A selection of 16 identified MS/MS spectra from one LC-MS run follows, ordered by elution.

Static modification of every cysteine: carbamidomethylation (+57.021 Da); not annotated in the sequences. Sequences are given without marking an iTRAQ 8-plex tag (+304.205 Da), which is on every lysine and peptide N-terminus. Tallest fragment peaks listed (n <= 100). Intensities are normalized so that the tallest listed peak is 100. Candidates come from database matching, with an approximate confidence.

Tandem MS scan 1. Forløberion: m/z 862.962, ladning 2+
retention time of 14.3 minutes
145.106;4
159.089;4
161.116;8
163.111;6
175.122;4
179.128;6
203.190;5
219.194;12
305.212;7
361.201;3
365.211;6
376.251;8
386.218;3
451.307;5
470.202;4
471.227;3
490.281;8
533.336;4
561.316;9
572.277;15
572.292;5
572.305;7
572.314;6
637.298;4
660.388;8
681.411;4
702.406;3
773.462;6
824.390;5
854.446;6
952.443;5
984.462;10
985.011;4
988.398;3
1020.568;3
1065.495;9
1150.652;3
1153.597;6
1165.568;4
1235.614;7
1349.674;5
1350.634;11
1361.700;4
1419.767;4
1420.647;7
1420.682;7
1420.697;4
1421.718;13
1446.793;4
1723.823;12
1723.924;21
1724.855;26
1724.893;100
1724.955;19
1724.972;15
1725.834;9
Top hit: ANAVIQHDWNPR, 0.90
Labelled peaks: y1 = 175.122, y3 = 386.218, y4 = 572.292, y6 = 824.390, y7 = 952.443, y10 = 1235.614, y11 = 1349.674, b1 = 376.251, b4 = 660.388, a3 = 533.336, p-NH3++ = 854.446, cleaved tag = 305.212

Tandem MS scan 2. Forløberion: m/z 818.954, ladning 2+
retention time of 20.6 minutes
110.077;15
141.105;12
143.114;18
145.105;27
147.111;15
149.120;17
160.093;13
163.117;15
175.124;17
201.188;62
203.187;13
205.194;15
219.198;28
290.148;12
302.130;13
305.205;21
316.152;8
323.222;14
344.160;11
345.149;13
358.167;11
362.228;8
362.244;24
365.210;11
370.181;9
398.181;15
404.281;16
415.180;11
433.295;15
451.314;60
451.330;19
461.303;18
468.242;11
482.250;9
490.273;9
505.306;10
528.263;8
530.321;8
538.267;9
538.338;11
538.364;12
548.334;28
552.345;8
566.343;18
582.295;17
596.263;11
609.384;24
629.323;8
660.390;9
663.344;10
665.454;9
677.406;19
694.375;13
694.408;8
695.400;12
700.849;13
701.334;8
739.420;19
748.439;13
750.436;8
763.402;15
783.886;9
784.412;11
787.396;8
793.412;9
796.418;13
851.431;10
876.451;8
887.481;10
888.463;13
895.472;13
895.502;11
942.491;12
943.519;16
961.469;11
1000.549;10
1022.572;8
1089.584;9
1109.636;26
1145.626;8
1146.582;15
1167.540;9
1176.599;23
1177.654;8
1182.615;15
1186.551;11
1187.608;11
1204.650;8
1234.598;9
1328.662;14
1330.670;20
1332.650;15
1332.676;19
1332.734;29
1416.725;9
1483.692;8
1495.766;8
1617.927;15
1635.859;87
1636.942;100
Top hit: GVSFTFGADK, 0.90
Labelled peaks: y1 = 451.314, y2 = 566.343, y4 = 694.408, y7 = 1089.584, y8 = 1176.599, b1 = 362.228, b2 = 461.303, b3 = 548.334, b4 = 695.400, b6 = 943.519, b7 = 1000.549, b3-H2O = 530.321

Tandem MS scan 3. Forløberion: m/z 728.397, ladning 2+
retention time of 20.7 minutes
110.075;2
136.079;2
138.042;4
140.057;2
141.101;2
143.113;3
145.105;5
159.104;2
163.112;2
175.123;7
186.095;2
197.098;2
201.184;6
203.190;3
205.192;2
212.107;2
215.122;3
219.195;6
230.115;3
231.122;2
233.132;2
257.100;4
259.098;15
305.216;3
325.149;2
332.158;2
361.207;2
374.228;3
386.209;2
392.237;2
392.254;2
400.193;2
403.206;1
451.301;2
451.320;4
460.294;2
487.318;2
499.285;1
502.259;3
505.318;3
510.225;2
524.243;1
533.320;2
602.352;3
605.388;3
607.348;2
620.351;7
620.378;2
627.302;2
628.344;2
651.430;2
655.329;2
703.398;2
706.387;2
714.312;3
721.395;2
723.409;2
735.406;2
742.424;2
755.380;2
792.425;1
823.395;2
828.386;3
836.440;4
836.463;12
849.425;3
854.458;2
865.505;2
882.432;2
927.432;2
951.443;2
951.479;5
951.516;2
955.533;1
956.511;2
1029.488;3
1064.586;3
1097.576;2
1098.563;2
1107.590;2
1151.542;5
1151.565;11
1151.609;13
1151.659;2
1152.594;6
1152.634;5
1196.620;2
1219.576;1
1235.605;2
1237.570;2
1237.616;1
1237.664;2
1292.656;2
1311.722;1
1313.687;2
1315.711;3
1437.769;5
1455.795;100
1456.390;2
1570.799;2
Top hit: SLDTQFTALR, 0.99
Labelled peaks: y4 = 460.294, y5 = 607.348, y6 = 735.406, y7 = 836.463, y8 = 951.479, y9 = 1064.586, b1 = 392.237, b2 = 505.318, b3 = 620.351, b4 = 721.395, b7 = 1097.576, b2-H2O = 487.318, b3-H2O = 602.352, b4-H2O = 703.398, b8-NH3 = 1151.609, p = 1455.795

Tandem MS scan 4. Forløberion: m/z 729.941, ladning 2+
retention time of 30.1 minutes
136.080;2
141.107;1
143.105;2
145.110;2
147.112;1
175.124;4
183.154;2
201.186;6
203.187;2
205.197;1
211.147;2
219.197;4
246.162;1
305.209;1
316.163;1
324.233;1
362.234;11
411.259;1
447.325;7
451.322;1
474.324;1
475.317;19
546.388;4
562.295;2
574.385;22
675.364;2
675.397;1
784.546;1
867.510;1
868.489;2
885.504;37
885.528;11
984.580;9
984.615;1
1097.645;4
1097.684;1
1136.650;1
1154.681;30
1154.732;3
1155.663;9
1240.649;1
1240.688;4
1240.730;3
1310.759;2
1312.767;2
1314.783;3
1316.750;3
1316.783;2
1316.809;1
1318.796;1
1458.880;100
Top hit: GLVPILSAASAR, 0.90
Labelled peaks: y6 = 562.295, y9 = 885.504, y10 = 984.580, b1 = 362.234, b2 = 475.317, b3 = 574.385, y3-NH3 = 316.163, y9-H2O = 867.510, y9-NH3 = 868.489, a2 = 447.325, a3 = 546.388, PILS internal = 411.259, cleaved tag = 305.209

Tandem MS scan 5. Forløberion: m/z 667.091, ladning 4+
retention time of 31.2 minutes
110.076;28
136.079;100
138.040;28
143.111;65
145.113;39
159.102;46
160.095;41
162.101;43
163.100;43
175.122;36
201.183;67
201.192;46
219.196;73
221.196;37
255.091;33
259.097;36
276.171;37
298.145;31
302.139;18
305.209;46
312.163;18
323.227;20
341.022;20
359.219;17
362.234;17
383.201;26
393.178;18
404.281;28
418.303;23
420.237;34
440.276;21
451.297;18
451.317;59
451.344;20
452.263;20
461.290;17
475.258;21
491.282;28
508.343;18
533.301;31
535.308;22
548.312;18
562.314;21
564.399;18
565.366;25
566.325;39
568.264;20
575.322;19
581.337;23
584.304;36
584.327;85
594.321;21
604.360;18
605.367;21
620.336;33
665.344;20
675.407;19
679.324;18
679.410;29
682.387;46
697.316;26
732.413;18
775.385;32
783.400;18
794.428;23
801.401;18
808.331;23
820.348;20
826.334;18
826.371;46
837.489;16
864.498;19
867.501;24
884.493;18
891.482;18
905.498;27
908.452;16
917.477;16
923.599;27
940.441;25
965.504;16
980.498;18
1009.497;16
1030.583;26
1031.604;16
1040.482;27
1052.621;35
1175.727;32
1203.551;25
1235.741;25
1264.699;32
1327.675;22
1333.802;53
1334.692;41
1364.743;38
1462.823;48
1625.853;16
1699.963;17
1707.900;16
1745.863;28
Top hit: GKEEDPVVYTLEEYETR, 0.99
Labelled peaks: y1 = 175.122, y5 = 697.316, y8 = 1040.482, y9 = 1203.551, b1 = 362.234, b4 = 1052.621, b5++ = 584.327, b6 = 1264.699, b7++ = 682.387, b8 = 1462.823, b5-H2O++ = 575.322

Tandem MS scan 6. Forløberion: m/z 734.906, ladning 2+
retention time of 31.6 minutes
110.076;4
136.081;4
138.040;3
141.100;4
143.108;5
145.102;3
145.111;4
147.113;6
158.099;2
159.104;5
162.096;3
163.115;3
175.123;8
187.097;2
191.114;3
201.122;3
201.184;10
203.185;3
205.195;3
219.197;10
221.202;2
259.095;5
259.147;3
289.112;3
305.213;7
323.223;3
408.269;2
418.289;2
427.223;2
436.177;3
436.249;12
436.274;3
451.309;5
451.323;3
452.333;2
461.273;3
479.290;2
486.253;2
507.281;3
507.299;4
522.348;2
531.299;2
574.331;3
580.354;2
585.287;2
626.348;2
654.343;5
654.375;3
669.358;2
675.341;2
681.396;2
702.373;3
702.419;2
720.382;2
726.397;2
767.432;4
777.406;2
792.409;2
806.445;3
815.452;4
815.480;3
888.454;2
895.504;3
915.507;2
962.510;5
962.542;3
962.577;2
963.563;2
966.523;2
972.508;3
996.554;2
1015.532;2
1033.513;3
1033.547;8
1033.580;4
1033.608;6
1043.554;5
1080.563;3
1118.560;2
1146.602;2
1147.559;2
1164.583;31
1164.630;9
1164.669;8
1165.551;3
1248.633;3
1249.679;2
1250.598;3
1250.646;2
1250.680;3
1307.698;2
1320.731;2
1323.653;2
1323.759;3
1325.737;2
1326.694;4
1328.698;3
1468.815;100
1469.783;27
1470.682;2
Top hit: MAFLQANITR, 0.90
Labelled peaks: y5 = 574.331, y6 = 702.373, y7 = 815.480, y8 = 962.542, y9 = 1033.580, b1 = 436.249, b2 = 507.281, b3 = 654.343, b4 = 767.432, b5 = 895.504, b6 = 966.523, b7 = 1080.563, a2 = 479.290, a3 = 626.348, p-NH3++ = 726.397, p = 1468.815, cleaved tag = 305.213

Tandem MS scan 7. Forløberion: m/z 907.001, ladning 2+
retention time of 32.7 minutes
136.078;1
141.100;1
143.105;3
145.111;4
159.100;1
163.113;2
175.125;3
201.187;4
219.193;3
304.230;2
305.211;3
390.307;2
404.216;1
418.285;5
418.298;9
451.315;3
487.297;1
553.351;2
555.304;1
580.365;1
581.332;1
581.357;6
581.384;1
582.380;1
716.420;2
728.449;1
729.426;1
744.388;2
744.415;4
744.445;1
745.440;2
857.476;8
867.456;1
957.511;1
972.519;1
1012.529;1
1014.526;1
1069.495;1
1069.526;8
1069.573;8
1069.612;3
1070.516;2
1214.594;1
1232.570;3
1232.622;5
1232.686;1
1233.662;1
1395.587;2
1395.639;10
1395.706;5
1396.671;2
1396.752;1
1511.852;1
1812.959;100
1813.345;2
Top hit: LYYPDEGALQALR, 0.99
Labelled peaks: y4 = 487.297, y7 = 728.449, y8 = 857.476, y9 = 972.519, y10 = 1069.573, y11 = 1232.622, y12 = 1395.706, b1 = 418.298, b2 = 581.357, b3 = 744.415, y11-H2O = 1214.594, a1 = 390.307, a3 = 716.420, imm Y = 136.078, cleaved tag = 305.211

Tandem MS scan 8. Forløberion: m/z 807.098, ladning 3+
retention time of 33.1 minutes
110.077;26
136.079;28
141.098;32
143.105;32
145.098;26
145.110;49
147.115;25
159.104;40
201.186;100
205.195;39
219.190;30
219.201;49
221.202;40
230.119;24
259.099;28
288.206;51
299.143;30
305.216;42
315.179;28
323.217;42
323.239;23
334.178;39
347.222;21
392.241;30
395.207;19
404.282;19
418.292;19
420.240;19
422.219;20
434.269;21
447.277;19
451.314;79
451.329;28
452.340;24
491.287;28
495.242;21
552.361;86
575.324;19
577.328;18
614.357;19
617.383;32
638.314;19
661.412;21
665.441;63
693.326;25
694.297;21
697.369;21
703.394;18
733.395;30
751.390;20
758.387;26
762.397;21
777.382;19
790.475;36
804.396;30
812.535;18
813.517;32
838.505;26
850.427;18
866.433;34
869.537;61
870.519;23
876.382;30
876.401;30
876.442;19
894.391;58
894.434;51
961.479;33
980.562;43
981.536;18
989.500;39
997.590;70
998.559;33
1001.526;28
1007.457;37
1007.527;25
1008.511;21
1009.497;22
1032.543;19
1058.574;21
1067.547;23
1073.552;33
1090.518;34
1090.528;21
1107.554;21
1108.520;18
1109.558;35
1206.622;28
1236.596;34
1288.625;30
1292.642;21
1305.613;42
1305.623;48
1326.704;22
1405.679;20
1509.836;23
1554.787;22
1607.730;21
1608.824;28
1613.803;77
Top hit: SDADNSITQSVQGFITK, 0.99
Labelled peaks: y1 = 451.314, y2 = 552.361, y3 = 665.441, y5 = 869.537, y6 = 997.590, b1 = 392.241, b4 = 693.326, b6 = 894.391, b8 = 1108.520, b9 = 1236.596, y6-NH3 = 980.562, b6-H2O = 876.401, b8-H2O = 1090.528, b10-H2O = 1305.623, b11-NH3 = 1405.679

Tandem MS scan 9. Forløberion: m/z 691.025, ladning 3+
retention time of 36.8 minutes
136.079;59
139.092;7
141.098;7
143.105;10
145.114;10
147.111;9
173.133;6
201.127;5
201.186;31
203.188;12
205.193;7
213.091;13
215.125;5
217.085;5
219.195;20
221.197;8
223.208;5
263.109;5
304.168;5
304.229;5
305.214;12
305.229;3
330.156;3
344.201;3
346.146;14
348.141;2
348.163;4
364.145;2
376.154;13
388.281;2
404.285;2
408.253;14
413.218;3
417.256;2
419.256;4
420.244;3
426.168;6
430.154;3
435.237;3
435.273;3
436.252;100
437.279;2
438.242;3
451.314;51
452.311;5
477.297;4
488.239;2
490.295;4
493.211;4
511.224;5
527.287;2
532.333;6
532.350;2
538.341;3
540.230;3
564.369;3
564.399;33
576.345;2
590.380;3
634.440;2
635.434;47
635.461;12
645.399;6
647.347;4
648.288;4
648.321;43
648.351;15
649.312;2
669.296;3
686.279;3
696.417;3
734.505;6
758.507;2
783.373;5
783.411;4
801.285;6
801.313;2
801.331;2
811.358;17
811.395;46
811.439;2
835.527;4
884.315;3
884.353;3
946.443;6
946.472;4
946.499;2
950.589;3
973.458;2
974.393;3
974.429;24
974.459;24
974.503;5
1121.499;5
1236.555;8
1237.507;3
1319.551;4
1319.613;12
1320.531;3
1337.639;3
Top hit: MPDYYFDTVALK, 0.99
Labelled peaks: y1 = 451.314, y2 = 564.399, y3 = 635.434, y4 = 734.505, y6 = 950.589, b1 = 436.252, b3 = 648.321, b4 = 811.395, b5 = 974.459, b7 = 1236.555, b8-H2O = 1319.613, a1 = 408.253, YFD internal = 426.168, PDYYF internal = 686.279, cleaved tag = 305.214

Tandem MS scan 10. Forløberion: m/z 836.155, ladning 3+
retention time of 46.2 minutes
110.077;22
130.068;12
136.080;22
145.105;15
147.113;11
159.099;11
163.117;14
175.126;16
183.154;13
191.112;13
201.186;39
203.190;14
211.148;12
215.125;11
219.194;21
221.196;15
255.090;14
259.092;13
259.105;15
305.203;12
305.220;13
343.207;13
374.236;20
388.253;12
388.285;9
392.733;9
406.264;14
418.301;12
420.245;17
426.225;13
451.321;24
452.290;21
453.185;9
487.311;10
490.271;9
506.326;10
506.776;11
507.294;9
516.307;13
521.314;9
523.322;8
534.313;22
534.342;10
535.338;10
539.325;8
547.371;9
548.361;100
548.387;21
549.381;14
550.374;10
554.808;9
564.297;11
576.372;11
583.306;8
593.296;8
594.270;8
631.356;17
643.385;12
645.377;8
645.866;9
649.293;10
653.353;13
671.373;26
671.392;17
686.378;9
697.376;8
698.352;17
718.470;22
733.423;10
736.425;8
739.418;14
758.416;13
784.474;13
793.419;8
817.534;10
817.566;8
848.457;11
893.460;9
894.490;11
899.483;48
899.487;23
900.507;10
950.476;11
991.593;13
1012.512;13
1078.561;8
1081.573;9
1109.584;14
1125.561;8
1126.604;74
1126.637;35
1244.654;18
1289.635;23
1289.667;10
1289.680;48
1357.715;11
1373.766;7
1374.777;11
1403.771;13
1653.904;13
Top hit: TQHLDLNYLLSSVGLPK, 0.99
Labelled peaks: y1 = 451.321, y2 = 548.361, y4 = 718.470, y5 = 817.534, y7 = 991.593, b1 = 406.264, b2 = 534.313, b3 = 671.373, b4 = 784.474, b4++ = 392.733, b5 = 899.487, b6++ = 506.776, b7 = 1126.604, b8 = 1289.680, b10++ = 758.416, y7-H2O++ = 487.311, y11-NH3++ = 739.418, b2-H2O = 516.307, b3-H2O = 653.353, b7-NH3 = 1109.584, b7-H2O++ = 554.808, b11-NH3++ = 793.419, a2 = 506.326, a3 = 643.385

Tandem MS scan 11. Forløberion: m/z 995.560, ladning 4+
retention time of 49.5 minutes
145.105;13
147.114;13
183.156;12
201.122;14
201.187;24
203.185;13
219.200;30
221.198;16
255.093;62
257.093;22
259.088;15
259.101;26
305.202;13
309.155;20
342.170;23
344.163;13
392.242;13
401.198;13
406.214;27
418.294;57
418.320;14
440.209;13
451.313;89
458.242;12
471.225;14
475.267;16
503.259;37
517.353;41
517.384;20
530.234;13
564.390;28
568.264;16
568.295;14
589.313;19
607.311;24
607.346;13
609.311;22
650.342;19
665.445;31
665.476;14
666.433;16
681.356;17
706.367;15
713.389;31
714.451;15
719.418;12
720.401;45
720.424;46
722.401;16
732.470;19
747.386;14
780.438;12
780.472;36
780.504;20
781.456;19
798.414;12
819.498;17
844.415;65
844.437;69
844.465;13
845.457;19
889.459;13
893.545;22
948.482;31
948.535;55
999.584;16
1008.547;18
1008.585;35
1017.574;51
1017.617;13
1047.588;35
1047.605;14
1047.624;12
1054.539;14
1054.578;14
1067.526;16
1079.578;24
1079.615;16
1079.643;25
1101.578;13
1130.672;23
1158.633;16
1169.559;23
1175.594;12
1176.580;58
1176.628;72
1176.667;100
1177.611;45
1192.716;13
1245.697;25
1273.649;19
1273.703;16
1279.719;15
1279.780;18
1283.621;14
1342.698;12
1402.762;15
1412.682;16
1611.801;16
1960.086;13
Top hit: IVSQSEVEPPPPNPIMPIDNQLSLADIDTIK, 0.99
Labelled peaks: y1 = 451.313, y3 = 665.445, y4 = 780.472, y5 = 893.545, y6 = 1008.585, y7 = 1079.615, y8 = 1192.716, y9 = 1279.719, y15 = 1960.086, b1 = 418.294, b4 = 732.470, b5 = 819.498, b6 = 948.535, b7 = 1047.605, b8 = 1176.628, b9 = 1273.703, b4-H2O = 714.451, b8-H2O = 1158.633, a9 = 1245.697, PPN internal = 309.155, PIDN internal = 440.209, PPPPN internal = 503.259, PIDNQL internal = 681.356

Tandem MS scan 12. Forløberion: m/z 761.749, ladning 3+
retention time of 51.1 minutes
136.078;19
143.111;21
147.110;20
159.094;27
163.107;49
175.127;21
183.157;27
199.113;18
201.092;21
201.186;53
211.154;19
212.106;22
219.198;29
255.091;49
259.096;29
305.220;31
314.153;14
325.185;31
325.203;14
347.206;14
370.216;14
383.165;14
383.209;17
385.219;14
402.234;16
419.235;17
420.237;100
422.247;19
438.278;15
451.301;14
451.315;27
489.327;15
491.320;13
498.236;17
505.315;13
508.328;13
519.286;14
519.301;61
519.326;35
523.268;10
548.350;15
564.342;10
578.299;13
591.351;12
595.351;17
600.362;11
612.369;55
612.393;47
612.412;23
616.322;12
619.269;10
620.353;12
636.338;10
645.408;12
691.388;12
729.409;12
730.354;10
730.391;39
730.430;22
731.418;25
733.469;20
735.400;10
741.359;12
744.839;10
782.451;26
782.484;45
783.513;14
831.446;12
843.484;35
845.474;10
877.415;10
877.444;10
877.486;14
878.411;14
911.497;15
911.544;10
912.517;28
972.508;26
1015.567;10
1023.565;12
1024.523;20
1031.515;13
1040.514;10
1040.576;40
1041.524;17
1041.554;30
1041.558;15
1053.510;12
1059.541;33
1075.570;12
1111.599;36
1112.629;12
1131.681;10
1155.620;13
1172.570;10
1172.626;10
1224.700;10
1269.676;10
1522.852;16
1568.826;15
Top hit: DVPNLESIAEEGLPINLR, 0.99
Labelled peaks: y5 = 612.393, y7 = 782.484, y8 = 911.544, y9 = 1040.576, y10 = 1111.599, y11 = 1224.700, b1 = 420.237, b2 = 519.301, b4 = 730.391, b5 = 843.484, b6 = 972.508, b7 = 1059.541, b8 = 1172.626, y3-NH3 = 385.219, y5-NH3 = 595.351, y9-NH3 = 1023.565, b7-H2O = 1041.554, b8-NH3 = 1155.620, a2 = 491.320, PNL internal = 325.185

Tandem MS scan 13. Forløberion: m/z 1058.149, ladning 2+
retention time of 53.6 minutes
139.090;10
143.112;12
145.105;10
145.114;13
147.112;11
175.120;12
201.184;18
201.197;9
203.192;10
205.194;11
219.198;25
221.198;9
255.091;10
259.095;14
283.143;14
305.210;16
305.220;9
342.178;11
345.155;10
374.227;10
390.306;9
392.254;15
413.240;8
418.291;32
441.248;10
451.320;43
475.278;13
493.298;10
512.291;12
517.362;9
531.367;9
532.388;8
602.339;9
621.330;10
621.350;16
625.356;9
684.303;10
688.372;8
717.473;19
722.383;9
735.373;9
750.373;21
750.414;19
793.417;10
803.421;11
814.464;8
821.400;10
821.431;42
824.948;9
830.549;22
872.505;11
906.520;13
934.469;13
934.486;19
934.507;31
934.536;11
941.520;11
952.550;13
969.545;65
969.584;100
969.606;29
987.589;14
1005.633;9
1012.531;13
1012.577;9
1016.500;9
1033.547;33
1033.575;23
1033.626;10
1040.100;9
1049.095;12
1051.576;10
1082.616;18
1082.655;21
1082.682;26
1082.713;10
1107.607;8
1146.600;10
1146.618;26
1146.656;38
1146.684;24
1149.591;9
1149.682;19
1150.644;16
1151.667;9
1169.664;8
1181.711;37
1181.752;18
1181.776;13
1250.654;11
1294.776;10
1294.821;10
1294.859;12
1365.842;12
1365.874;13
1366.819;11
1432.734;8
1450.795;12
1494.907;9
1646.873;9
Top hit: STQEAIVLPPFVALAVR, 0.99
Labelled peaks: y1 = 175.120, y9 = 969.584, y10 = 1082.682, y11 = 1181.752, y12 = 1294.821, y13 = 1365.874, y14 = 1494.907, b2 = 493.298, b3 = 621.350, b5 = 821.431, b6 = 934.507, b7 = 1033.575, b8 = 1146.656, y9-NH3 = 952.550, b2-H2O = 475.278, b5-H2O = 803.421, a6 = 906.520, EAIV internal = 413.240, PPFV internal = 441.248, PPFVA internal = 512.291

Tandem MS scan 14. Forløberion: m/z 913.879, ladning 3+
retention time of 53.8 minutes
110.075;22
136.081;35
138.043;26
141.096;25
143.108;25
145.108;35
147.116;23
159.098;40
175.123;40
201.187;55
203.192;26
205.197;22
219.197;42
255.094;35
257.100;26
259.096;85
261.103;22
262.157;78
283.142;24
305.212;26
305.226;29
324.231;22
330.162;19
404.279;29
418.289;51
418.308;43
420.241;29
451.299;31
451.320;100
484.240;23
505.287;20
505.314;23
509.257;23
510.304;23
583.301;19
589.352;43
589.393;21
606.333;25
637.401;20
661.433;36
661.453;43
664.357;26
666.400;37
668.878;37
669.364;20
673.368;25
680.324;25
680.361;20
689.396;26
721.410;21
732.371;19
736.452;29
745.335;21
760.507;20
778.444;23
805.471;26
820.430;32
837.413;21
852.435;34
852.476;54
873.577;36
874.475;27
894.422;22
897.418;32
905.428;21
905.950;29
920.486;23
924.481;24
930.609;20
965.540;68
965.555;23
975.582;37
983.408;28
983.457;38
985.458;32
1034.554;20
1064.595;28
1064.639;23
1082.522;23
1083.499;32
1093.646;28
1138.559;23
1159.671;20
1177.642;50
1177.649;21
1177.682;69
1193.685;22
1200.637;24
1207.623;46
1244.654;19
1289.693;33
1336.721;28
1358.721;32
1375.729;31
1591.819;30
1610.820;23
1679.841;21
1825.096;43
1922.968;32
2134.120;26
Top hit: LAAEYLVSQGLLPPNALSFK, 0.90
Labelled peaks: y1 = 451.320, y8 = 1177.682, y8++ = 589.352, b1 = 418.289, b5 = 852.476, b6 = 965.555, b7 = 1064.639, b10 = 1336.721, y8-H2O = 1159.671, cleaved tag = 305.212

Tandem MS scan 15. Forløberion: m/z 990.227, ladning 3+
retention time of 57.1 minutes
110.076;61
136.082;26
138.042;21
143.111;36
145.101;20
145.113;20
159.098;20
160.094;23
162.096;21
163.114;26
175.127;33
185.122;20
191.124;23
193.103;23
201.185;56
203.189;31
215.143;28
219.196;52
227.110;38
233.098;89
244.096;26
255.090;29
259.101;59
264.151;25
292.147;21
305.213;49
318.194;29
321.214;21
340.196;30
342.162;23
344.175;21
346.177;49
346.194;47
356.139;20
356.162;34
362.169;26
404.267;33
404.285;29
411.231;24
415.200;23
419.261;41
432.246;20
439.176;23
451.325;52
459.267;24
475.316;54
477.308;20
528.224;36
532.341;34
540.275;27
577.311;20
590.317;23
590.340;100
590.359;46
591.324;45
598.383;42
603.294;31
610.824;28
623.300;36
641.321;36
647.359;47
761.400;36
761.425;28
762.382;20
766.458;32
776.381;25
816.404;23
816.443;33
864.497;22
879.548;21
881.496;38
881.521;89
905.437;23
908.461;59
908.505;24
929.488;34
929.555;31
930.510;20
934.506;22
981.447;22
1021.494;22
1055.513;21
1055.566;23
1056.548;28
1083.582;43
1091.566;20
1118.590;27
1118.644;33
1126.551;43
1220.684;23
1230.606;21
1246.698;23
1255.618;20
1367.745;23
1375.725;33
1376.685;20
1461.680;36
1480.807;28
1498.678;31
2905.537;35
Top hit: VADPELPGHFLLEQFQAQLVSAVR, 0.90
Labelled peaks: y10 = 1118.644, y11 = 1246.698, y12 = 1375.725, b1 = 404.285, b2 = 475.316, b3 = 590.340, b5 = 816.443, b8 = 1083.582, b9++ = 610.824, b10 = 1367.745, b11 = 1480.807, y16-H2O++ = 934.506, cleaved tag = 305.213

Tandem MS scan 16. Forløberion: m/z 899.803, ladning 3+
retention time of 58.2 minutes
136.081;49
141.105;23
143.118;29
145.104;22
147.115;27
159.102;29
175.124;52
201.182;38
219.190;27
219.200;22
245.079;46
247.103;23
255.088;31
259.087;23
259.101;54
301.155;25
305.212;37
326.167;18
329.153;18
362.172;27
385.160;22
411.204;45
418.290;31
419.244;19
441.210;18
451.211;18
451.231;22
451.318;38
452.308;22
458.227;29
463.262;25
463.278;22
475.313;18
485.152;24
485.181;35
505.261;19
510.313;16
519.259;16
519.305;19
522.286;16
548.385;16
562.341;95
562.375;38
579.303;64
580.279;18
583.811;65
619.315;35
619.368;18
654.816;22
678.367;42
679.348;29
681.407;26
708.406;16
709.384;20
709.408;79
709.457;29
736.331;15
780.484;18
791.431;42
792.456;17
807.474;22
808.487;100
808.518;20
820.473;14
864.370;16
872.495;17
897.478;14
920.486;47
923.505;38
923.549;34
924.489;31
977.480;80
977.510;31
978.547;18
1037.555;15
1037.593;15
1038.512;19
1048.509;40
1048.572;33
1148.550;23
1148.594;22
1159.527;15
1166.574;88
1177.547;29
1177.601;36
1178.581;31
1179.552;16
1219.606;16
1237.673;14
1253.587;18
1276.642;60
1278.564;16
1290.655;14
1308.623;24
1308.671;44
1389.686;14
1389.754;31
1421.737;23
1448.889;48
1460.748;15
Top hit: GTVFVDNEAALVEAGELVGAFER, 0.99
Labelled peaks: y3 = 451.231, y6 = 678.367, y7 = 791.431, y8 = 920.486, y9 = 977.510, y11 = 1177.601, y12 = 1276.642, y13 = 1389.754, y14 = 1460.748, b2 = 463.278, b3 = 562.341, b4 = 709.408, b5 = 808.487, b6 = 923.505, b7 = 1037.555, b10 = 1308.671, b11 = 1421.737, b8-H2O = 1148.594, b9-H2O = 1219.606, b10-H2O = 1290.655, FVD internal = 362.172, cleaved tag = 305.212

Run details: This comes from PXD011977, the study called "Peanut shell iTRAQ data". The biological material was derived from Arachis hypogaea. Sample conditions: run type: fraction series; material: shell; extract: high-pH reversed-phase peptide fraction; itraq channels: mixed treatment conditions. Proteins were digested with trypsin. The mass spectrometer was TripleTOF 5600.